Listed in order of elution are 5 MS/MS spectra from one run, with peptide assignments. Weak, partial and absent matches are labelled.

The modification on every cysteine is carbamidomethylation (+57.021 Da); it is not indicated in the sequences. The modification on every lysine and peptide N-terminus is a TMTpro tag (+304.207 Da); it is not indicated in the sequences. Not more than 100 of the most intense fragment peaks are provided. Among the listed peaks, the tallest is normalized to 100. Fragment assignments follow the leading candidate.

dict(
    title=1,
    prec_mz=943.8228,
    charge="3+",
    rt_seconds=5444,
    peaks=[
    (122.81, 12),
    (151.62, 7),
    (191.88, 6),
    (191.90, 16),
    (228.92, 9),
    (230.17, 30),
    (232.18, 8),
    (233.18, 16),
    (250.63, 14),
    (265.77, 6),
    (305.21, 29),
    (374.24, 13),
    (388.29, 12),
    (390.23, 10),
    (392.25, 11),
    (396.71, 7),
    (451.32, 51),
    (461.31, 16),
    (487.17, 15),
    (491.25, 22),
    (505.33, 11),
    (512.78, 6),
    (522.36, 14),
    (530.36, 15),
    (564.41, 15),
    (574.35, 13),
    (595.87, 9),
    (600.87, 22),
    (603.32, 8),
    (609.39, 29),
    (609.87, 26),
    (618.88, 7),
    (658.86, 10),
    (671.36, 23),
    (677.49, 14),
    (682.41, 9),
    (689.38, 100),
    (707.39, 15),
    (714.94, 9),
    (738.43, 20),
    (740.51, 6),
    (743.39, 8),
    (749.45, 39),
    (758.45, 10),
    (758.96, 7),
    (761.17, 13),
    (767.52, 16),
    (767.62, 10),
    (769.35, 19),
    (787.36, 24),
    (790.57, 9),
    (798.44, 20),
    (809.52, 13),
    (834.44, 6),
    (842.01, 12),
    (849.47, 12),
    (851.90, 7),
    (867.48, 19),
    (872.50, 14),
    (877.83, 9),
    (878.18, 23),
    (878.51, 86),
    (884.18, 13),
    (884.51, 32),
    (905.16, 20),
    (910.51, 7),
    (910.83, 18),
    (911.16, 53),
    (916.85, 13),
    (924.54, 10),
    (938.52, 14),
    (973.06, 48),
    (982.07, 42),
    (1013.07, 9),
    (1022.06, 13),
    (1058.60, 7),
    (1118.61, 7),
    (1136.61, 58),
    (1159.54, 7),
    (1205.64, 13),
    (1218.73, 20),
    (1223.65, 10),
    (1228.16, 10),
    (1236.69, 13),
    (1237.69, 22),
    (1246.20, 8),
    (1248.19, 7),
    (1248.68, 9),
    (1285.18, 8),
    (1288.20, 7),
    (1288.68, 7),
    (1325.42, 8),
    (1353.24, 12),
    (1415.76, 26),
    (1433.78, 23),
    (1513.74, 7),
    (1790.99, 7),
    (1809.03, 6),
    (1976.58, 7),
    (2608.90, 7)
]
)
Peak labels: whole tag at 305.21 | b1+ at 392.25 | y1+ at 451.32 | b2+ at 505.33 | y2+ at 522.36 | internal-PK at 530.36 | b3-H3PO4+ at 574.35 | y9-H3PO4++ at 603.32 | y3+ at 609.39 | b6-H3PO4++ at 609.87 | b6++ at 658.86 | b4-H3PO4+ at 689.38 | b7++ at 707.39 | b8-H3PO4++ at 714.94 | y4+ at 738.43 | b4-H2O+ at 769.35 | b4+ at 787.36 | b9-H3PO4++ at 798.44 | y5-H2O+ at 849.47 | y5+ at 867.48 | p-H3PO4+++ at 911.16 | y12-H3PO4++ at 924.54 | y6+ at 938.52 | y13-H3PO4++ at 973.06 | y13++ at 1022.06 | y8-H2O+ at 1118.61 | y8+ at 1136.61 | y9-H3PO4+ at 1205.64 | b6-H3PO4+ at 1218.73 | y11-H3PO4+ at 1415.76 | y11+ at 1513.74
Proposed peptides:
1. SLS[Phospho]DPKPLS[Phospho]PTAEESAK (80%)
2. S[Phospho]LSDPKPLS[Phospho]PTAEESAK (15%)
Too few site-determining ions to place the modification firmly.
Protein's organism: Mus musculus

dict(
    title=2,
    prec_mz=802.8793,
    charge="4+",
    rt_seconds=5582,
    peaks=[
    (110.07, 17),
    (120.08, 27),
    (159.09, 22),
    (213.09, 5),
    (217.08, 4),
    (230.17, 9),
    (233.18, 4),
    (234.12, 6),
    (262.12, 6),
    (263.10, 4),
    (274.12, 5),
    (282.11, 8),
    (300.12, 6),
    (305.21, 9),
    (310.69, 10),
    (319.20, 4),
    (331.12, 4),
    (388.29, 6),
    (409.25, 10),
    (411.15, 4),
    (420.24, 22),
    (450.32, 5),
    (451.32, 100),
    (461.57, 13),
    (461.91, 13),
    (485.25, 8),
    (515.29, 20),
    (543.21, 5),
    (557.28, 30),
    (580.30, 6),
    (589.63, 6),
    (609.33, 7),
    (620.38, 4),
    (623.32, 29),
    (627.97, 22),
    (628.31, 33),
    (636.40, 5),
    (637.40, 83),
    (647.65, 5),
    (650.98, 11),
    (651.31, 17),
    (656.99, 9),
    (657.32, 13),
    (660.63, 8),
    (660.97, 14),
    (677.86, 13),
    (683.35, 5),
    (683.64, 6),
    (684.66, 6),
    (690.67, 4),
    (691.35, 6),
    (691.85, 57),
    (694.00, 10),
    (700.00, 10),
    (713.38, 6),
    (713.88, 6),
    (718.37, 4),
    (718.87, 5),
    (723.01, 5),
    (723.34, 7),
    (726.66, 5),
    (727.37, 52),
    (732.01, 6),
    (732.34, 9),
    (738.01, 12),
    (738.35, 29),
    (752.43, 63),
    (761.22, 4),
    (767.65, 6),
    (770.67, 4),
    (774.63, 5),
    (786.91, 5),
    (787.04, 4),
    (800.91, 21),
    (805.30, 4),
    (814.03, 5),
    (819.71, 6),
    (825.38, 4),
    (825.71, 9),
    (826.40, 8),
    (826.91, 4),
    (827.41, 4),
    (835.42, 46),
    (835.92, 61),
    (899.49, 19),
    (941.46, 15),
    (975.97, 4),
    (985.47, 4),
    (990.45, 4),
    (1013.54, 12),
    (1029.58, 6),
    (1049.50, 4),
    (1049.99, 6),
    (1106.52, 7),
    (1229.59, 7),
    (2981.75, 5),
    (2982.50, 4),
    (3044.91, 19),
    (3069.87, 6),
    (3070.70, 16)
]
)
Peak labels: imm H at 110.07 | imm F at 120.08 | imm W at 159.09 | internal-PD at 213.09 | internal-SE at 217.08 | internal-NF-CO at 234.12 | internal-NF at 262.12 | internal-FD at 263.10 | internal-PDS-H2O at 282.11 | internal-PDS at 300.12 | whole tag at 305.21 | y2-NH3++ at 310.69 | y2++ at 319.20 | internal-SEN at 331.12 | b4++ at 409.25 | b1+ at 420.24 | y1+ at 451.32 | b9+++ at 461.57 | b9+++ isotope at 461.91 | b10+++ at 485.25 | b6++ at 515.29 | internal-PDSEN at 543.21 | y2-NH3+ at 620.38 | b8++ at 623.32 | y2+ at 637.40 | b14+++ at 660.63 | b14+++ isotope at 660.97 | b9++ at 691.85 | b10-H2O++ at 718.37 | b10-H2O++ isotope at 718.87 | b10++ at 727.37 | y3+ at 752.43 | b17+++ at 770.67 | b11++ at 800.91 | b12-H3PO4++ at 835.42 | b12-H3PO4++ isotope at 835.92 | y4+ at 899.49 | b14-H3PO4++ at 941.46 | b14++ at 990.45 | y5+ at 1013.54 | b16-H3PO4++ at 1049.50 | b16-H3PO4++ isotope at 1049.99 | b17-H3PO4++ at 1106.52
Proposed peptides:
1. DLQRPDSEHAFS[Phospho]PDSENFDWK (99%)
Share of listed intensity explained: 64%
Bond coverage: 13 of 20
Protein's organism: Mus musculus

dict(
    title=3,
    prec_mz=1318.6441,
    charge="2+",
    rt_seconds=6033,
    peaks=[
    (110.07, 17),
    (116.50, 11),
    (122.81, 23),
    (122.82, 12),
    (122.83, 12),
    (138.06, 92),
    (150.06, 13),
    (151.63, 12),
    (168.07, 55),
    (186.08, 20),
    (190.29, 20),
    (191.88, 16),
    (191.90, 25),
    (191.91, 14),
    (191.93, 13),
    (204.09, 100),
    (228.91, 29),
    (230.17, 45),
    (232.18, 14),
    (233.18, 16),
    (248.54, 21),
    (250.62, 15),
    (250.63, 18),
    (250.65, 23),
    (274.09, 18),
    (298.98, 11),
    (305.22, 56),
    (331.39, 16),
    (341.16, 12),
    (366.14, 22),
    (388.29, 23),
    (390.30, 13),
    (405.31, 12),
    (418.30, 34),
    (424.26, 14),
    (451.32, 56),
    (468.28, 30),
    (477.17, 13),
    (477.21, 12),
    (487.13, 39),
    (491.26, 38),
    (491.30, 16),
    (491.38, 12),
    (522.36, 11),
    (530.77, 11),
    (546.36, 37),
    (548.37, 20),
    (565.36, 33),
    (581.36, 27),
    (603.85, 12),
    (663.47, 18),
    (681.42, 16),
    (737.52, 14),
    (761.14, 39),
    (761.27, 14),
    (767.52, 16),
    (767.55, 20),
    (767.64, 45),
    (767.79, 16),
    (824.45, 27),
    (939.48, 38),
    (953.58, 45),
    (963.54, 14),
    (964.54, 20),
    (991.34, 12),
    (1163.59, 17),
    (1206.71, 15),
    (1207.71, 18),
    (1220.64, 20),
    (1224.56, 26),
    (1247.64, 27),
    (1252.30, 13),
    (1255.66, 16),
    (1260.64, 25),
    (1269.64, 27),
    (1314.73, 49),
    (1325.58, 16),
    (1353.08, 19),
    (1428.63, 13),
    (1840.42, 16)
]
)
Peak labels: whole tag at 305.22 | y1+ at 451.32 | b1+ at 468.28 | y3+ at 565.36 | b2+ at 581.36 | b4+ at 824.45 | b5+ at 939.48 | p-H3PO4++ at 1269.64 | y10+ at 1314.73
Proposed peptides:
1. YLQDDTS[Phospho]DPTYTSSLGGK (45%)
2. YLQDDT[Phospho]SDPTYTSSLGGK (40%)
Too few site-determining ions to place the modification firmly.
Protein's organism: Mus musculus

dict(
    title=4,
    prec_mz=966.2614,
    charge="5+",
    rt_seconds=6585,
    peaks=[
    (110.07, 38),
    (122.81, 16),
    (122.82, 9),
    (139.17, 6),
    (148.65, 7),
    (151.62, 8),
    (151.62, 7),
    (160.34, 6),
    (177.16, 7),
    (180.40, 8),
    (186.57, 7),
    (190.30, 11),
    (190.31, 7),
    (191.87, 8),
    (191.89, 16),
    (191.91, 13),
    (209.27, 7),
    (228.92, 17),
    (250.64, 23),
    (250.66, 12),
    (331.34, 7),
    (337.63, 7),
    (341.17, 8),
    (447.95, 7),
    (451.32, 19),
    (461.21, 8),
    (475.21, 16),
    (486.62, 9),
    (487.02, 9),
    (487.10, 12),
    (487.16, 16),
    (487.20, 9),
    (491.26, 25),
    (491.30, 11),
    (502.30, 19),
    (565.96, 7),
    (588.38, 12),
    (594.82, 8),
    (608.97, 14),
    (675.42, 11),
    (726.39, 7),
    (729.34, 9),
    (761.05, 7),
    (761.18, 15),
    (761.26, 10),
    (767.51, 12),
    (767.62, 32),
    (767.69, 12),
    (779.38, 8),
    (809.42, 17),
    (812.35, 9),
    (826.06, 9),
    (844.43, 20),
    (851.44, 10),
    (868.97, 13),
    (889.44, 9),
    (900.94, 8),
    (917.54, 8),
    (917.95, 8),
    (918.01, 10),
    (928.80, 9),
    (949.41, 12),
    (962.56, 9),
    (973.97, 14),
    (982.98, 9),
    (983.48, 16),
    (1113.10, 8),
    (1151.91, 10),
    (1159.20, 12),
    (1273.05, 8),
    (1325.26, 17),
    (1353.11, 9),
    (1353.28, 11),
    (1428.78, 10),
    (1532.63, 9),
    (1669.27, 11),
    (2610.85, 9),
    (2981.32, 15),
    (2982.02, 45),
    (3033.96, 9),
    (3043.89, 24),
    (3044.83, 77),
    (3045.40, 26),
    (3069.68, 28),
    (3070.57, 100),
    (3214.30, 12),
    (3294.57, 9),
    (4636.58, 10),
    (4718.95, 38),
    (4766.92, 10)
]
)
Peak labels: imm H at 110.07 | y1+ at 451.32 | b5++ at 475.21 | b2-H3PO4+ at 502.30 | y2+ at 588.38 | y8-NH3++ at 594.82 | b14+++ at 608.97 | y3+ at 675.42 | b11-H2O++ at 729.34 | b12-NH3++ at 779.38 | y12++ at 809.42 | b4+ at 812.35 | b13++ at 844.43 | b5-H3PO4+ at 851.44 | b22+++ at 889.44 | b5+ at 949.41 | y6+ at 962.56 | y15-H3PO4++ at 982.98 | y15-H3PO4++ isotope at 983.48
Proposed peptides:
1. QS[Phospho]PDHPTLGASVLHITENGPTEVDYS[Phospho]PSDIQDSSLSHK (60%)
2. QS[Phospho]PDHPTLGAS[Phospho]VLHITENGPTEVDYSPSDIQDSSLSHK (10%)
3. QS[Phospho]PDHPT[Phospho]LGASVLHITENGPTEVDYSPSDIQDSSLSHK (10%)
4. QS[Phospho]PDHPTLGASVLHITENGPTEVDY[Phospho]SPSDIQDSSLSHK (5%)
5. none of these (15%)
Too few site-determining ions to place the modification firmly.
Protein's organism: Mus musculus

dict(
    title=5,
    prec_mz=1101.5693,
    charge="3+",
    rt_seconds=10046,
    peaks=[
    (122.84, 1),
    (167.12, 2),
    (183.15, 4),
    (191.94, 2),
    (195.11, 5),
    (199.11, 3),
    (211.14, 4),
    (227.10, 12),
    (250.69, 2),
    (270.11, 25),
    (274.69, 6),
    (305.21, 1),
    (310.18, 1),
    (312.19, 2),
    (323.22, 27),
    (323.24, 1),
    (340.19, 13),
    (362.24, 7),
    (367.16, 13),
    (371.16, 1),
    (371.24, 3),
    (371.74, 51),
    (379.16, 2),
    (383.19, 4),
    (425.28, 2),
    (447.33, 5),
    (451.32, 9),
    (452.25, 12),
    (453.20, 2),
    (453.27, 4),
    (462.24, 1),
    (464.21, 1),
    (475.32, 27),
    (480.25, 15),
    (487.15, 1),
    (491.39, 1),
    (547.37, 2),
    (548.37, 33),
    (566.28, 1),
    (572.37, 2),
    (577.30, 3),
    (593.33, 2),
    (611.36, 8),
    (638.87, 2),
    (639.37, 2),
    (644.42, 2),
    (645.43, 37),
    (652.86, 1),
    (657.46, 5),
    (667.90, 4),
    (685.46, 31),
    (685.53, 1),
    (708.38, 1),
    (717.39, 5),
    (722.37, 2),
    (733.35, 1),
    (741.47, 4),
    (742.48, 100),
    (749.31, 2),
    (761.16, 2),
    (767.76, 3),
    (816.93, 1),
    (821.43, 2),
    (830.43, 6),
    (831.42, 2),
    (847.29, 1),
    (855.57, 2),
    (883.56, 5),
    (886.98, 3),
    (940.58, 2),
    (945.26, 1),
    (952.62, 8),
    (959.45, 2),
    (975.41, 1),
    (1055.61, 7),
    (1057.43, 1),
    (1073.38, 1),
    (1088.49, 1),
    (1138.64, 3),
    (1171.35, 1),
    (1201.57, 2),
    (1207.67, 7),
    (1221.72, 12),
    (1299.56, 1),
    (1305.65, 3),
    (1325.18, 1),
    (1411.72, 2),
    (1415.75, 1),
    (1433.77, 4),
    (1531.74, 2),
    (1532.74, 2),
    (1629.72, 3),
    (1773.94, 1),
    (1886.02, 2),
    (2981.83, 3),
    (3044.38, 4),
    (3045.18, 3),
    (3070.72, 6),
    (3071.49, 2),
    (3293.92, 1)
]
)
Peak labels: internal-PP-CO at 167.12 | internal-IP-CO at 183.15 | internal-PP at 195.11 | internal-PT at 199.11 | internal-IP at 211.14 | internal-PE at 227.10 | internal-PGD at 270.11 | y2++ at 274.69 | whole tag at 305.21 | internal-LPT at 312.19 | y3++ at 323.22 | internal-PEL at 340.19 | b1+ at 362.24 | internal-PGDP at 367.16 | internal-PTGD at 371.16 | y4++ at 371.74 | internal-LPGD at 383.19 | a2+ at 447.33 | y1+ at 451.32 | internal-PEPE at 453.20 | internal-PELL at 453.27 | b2+ at 475.32 | internal-PGDPL at 480.25 | y2+ at 548.37 | internal-PEPEL at 566.28 | b3+ at 572.37 | internal-PGDPLP at 577.30 | y9++ at 611.36 | y3+ at 645.43 | a4+ at 657.46 | y10++ at 667.90 | b4+ at 685.46 | y4+ at 742.48 | y5+ at 855.57 | b6+ at 883.56 | b7+ at 940.58 | y6+ at 952.62 | b8+ at 1055.61 | b9-H3PO4+ at 1138.64 | y19-H2O++ at 1201.57 | y9+ at 1221.72 | b10-H3PO4+ at 1305.65 | b12-H3PO4+ at 1531.74 | b12-H3PO4+ isotope at 1532.74 | b12+ at 1629.72
Proposed peptides:
1. GIPLPTGDT[Phospho]S[Phospho]PEPELLPGDPLPPPK (99%)
Share of listed intensity explained: 80%
Bond coverage: 16 of 24
Protein's organism: Mus musculus

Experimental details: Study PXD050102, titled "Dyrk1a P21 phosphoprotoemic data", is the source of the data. Taxonomy: Mus musculus. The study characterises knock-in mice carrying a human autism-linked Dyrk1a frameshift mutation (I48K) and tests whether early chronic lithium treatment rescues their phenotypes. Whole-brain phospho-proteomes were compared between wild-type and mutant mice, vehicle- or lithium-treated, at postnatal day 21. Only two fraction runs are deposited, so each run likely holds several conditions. Experimental condition: material: whole brain; time: postnatal day 21; extract: phosphopeptide immunoaffinity enrichment. Protein cleavage by trypsin. Instrument: Orbitrap Fusion, HCD.